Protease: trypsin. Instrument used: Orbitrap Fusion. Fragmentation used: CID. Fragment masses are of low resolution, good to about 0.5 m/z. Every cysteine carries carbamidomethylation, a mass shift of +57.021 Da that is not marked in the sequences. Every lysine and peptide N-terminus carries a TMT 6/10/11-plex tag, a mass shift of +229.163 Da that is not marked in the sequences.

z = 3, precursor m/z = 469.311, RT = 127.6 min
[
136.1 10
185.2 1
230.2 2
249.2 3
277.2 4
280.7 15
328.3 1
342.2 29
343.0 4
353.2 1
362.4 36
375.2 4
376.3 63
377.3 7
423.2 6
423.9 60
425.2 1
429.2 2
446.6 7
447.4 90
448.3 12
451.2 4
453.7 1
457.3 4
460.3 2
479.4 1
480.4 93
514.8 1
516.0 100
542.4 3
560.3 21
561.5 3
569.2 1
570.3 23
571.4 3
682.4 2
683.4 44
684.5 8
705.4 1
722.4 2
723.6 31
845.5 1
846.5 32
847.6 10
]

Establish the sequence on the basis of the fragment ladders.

The uncharged mass of the precursor at m/z 469.311 (3+) is 1404.911 Da.

Beginning at water plus a proton (19.018), read the y ions from the C-terminus:
y1 376.3: +357.3 = K(+229.16)
y2 447.4: +71.1 = A
y3 560.3: +112.9 = L/I
y4 723.6: +163.3 = Y
Subtracting the last y ion from MH+: 682.3 = an open gap

The b ladder begins at 1.007 (a proton) and is read from the N-terminus:
b2 457.3: +456.3 = tentatively A + R, or L/I + N, or Q + V, after taking off the terminal +229.16, order unknown
b3 570.3: +113.0 = L/I
b4 683.4: +113.1 = L/I
b5 846.5: +163.1 = Y
Between the last b ion and the whole peptide (MH+ - H2O): 541.4 = an open gap

These singly charged ions give only part of the sequence: <gap 456.3>LLYLAK. Read L as L or I.

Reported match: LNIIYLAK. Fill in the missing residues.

456.3: (+229.16)-LN, 456.290 by calculation
Calculated mass 1404.911 Da; observed 1404.911 Da.

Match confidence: 0.99
Assigned peaks: imm(Y) 136.1, y3(2+) 280.7, b4(2+) 342.2, y4(2+) 362.4, y1 376.3, y1 isotope 377.3, b5(2+) 423.9, y2 447.4, y2 isotope 448.3, b2 457.3, b6(2+) 480.4, b7(2+) 516.0, y3 560.3, y3 isotope 561.5, b3 570.3, b3 isotope 571.4, b4 683.4, b4 isotope 684.5, y4 723.6, b5 846.5, b5 isotope 847.6